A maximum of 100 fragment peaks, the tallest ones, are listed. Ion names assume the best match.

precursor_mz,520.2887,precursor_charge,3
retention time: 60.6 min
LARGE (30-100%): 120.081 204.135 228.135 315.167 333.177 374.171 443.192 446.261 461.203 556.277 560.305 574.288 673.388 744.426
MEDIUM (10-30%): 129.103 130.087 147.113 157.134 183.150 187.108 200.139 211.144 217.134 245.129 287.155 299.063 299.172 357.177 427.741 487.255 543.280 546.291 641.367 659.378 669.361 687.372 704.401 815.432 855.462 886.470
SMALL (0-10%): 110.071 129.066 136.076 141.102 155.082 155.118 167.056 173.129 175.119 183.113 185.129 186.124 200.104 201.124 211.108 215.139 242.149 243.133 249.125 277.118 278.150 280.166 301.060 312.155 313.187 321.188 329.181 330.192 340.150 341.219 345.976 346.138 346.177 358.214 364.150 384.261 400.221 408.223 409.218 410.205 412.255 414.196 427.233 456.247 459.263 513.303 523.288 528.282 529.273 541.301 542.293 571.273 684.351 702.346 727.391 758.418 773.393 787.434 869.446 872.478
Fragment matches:
- y1 +K, 147.113
- y2 +G, 204.135
- y3 +E, 333.177
- y4 +L, 446.261
- y5 +N, 560.305
- y6 +I, 673.388
- y7 +A, 744.426
- y8 +Q, 872.478
- b2 +LP, 211.144
- b3 +F, 358.214
- b4 +E, 487.255
- b5 +S, 574.288
- b6 +I, 687.372
- b7 +Q, 815.432
- b8 +A, 886.470
- y1-H2O, 129.103
- y1-NH3, 130.087
- y2-H2O, 186.124
- y2-NH3, 187.108
- y3-H2O, 315.167
- y5-H2O, 542.293
- y5-NH3, 543.280
- y8-NH3, 855.462
- y8-H2O²⁺, 427.741
- b5-H2O, 556.277
- b6-H2O, 669.361
- b8-NH3, 869.446
- a2, 183.150
- a4, 459.263
- a5, 546.291
- a6, 659.378
- a7, 787.434
- AI-CO internal, 157.134
- SI-CO internal, 173.129
- SI-H2O internal, 183.113
- AI internal, 185.129
- QA internal, 200.104
- IN-CO internal, 200.139
- SI internal, 201.124
- LE-CO internal, 215.139
- PF-CO internal, 217.134
- IN internal, 228.135
- IQ internal, 242.149
- LE internal, 243.133
- PF internal, 245.129
- FE-CO internal, 249.125
- FE internal, 277.118
- AIN internal, 299.172
- IQA internal, 313.187
- SIQ internal, 329.181
- INL internal, 341.219
- FES-H2O internal, 346.138
- NLE internal, 357.177
- FES internal, 364.150
- PFE internal, 374.171
- SIQA internal, 400.221
- AINL internal, 412.255
- NLEG internal, 414.196
- QAIN internal, 427.233
- PFES internal, 461.203
- PFESIQ internal, 702.346
- imm(F), 120.081
Leading candidate: LPFESIQAINLEGK, near certain
Mods: none
Mass error: +2.6 ppm
Explained intensity: 81%
Bond coverage: 12 of 13
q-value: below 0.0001
Precursor neutral mass: 1557.844 Da

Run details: Cleavage enzyme: trypsin. Fragmented by HCD.